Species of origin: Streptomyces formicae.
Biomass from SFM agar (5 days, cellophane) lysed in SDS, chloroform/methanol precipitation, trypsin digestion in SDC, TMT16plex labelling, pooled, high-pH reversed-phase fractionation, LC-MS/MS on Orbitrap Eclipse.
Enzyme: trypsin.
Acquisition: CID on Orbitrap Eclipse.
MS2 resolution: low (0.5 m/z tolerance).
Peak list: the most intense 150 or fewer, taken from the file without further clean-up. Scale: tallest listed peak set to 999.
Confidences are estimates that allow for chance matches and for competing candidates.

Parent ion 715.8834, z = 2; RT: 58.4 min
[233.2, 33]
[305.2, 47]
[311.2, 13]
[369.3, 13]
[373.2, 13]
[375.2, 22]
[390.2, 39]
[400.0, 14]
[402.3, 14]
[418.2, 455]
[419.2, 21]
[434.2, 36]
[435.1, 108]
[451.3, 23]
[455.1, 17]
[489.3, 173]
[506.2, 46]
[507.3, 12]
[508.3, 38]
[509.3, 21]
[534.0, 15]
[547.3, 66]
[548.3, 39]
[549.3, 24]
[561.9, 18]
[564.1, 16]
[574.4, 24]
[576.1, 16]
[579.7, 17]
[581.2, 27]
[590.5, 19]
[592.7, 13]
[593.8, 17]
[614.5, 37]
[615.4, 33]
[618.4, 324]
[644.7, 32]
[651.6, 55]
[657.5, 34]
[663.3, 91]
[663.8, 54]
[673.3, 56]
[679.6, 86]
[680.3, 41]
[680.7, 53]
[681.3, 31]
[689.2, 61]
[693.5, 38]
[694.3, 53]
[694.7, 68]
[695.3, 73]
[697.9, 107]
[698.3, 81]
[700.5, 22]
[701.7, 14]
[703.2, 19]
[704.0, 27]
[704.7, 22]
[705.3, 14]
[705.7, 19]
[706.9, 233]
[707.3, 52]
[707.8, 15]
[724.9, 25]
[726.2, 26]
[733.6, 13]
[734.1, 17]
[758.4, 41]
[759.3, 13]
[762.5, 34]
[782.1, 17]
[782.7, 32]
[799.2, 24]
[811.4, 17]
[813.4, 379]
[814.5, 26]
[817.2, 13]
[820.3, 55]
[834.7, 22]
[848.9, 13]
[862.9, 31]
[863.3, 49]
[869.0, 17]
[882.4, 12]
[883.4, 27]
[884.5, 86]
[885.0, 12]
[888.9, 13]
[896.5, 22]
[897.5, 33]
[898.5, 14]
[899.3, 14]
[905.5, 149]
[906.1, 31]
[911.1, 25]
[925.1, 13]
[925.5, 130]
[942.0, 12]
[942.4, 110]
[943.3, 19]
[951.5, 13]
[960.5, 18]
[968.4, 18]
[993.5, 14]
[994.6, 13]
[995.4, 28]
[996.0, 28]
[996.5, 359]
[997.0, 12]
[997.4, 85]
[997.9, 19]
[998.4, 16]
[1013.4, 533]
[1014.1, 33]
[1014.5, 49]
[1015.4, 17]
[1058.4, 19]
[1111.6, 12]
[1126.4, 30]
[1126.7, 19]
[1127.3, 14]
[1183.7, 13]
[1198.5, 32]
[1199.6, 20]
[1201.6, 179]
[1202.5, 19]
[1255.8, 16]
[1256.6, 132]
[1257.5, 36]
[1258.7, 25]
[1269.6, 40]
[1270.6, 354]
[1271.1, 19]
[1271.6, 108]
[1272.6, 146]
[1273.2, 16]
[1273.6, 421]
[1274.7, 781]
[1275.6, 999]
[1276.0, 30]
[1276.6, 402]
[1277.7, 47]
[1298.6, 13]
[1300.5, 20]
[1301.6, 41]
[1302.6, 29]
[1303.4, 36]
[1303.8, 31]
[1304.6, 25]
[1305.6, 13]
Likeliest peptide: [+304.2071]-LAESGYAPYR (prob. 99%)
PTMs: a TMTpro tag on the N-terminus; Elemental formula: C59[13C]7H100N14[15N]2O19; Monoisotopic mass: 1429.7526 Da; Matched intensity: 31%; Bond coverage: 7 of 9; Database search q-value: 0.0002; Residues the ladder does not order: S4-G5, P8-Y9
Ion assignments:
- 390.2: a1
- 418.2: b1
- 419.2: b1 iso1
- 435.1: y3
- 489.3: b2
- 506.2: y4
- 507.3: y4 iso1
- 618.4: b3
- 706.9: precursor-H2O^2
- 762.5: b5
- 813.4: y7
- 814.5: y7 iso1
- 897.5: a6
- 925.5: b6
- 942.4: y8
- 943.3: y8 iso1
- 995.4: y9-H2O
- 996.5: b7
- 1013.4: y9
- 1256.6: b9
- 1257.5: b9 iso1